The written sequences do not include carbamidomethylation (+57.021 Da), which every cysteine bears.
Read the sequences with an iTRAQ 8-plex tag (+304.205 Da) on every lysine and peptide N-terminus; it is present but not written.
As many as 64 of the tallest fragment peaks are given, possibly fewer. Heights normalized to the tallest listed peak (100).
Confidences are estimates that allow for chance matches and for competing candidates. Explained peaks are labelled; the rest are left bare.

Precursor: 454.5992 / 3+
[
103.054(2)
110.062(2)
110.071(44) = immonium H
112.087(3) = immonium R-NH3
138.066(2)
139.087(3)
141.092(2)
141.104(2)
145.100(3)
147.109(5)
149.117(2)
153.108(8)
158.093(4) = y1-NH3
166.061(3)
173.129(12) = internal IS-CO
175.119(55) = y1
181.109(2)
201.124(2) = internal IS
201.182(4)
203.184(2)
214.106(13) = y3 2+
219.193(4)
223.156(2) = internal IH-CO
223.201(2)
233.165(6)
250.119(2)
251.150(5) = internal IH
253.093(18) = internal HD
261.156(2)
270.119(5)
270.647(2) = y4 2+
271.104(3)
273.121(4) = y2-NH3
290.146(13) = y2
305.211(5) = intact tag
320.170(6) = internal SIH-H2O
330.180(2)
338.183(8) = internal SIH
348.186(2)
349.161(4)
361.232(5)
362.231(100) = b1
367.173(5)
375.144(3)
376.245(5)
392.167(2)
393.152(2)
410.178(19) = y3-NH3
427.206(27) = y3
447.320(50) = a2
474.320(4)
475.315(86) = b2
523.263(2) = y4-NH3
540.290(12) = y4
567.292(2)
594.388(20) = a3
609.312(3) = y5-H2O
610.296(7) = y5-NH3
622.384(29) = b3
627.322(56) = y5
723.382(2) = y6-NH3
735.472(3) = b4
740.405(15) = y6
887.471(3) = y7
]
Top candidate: GLFISIHDR
Match confidence: confident, 99%
Modifications: only the fixed ones | Monoisotopic mass: 1360.7770 Da | Precursor mass error: -0.9 ppm | Cleavages seen: 8 of 8 | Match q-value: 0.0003 | Stretches of unproven order: none

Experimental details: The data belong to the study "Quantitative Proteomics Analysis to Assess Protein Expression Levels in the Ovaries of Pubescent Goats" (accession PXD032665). Organism: Capra hircus. For digestion, trypsin was used. Spectra were acquired on Q Exactive HF.